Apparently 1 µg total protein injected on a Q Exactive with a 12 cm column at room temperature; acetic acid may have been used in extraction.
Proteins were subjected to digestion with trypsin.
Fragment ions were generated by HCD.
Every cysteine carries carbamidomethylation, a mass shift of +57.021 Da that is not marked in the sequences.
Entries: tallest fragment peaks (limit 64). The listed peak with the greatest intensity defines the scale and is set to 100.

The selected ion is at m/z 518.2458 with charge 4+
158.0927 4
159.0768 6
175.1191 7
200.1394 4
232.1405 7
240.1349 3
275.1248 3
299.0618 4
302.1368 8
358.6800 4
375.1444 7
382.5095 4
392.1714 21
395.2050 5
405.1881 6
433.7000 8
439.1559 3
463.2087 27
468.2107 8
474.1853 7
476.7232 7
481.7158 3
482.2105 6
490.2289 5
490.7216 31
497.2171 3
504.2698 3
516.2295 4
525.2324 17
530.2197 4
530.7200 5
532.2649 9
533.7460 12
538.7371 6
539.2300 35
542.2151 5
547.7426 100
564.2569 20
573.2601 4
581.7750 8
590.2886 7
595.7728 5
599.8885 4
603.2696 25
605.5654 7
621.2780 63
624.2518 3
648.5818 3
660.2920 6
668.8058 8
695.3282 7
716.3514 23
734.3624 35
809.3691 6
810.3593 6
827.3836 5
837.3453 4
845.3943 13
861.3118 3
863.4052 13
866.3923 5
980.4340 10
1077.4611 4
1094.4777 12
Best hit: TGVHHYNGNNIELGTACGR
Reliability: very strong, 99%
Runners-up: none in contention
Mods: only the fixed ones
Molecular formula: C85H132N30O29S
Precursor mass error: +2.1 ppm
Matched intensity: 79%
Backbone bonds with an ion: 16 of 18
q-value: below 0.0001
Measured neutral mass: 2068.954 Da
Peaks accounted for: 547.7426 is b10(2+); 621.2780 is y6; 539.2300 is b10-NH3(2+); 734.3624 is y7; 490.7216 is b9(2+); 463.2087 is y4; 603.2696 is y6-H2O; 716.3514 is y7-H2O; 392.1714 is y3; 564.2569 is y5; 845.3943 is y8-H2O; 863.4052 is y8; 1094.4777 is b10; 980.4340 is b9; 532.2649 is b5; 433.7000 is b8(2+); 302.1368 is y6-H2O(2+); 668.8058 is b12(2+); 375.1444 is y3-NH3; 695.3282 is b6; 175.1191 is y1; 232.1405 is y2; 159.0768 is b2; 538.7371 is b10-H2O(2+); 405.1881 is b7(2+); 809.3691 is b7; 660.2920 is b12-NH3(2+); 482.2105 is b9-NH3(2+); 395.2050 is b4; 866.3923 is b8; 595.7728 is b11-NH3(2+); 158.0927 is y1-NH3; 358.6800 is y7-H2O(2+); 1077.4611 is b10-NH3; 504.2698 is a5; 240.1349 is b3-H2O; 275.1248 is HH internal; 481.7158 is b9-H2O(2+)